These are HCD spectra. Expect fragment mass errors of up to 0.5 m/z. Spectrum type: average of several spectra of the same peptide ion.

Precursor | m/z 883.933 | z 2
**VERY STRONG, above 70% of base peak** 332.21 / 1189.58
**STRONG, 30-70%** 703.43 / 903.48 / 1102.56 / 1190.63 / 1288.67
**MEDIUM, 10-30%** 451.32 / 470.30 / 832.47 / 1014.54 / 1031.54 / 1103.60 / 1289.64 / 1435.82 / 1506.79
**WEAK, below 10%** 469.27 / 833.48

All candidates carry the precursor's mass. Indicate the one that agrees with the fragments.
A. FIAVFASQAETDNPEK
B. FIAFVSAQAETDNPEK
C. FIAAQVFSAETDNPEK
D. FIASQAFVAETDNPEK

FIAFVSAQAETDNPEK, listed as B. Number of matched b and y ions: 8 for A, 10 for B, 6 for C and 6 for D.

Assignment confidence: 99%
Explained peaks: 332.21 b3; 451.32 a4; 469.27 y4-18; 470.30 y4-17; 703.43 y6; 832.47 y7; 833.48 y7 isotope; 903.48 y8; 1014.54 y9-17; 1031.54 y9; 1102.56 y10; 1103.60 y10 isotope; 1189.58 y11; 1190.63 y11 isotope; 1288.67 y12; 1289.64 y12 isotope; 1435.82 y13; 1506.79 y14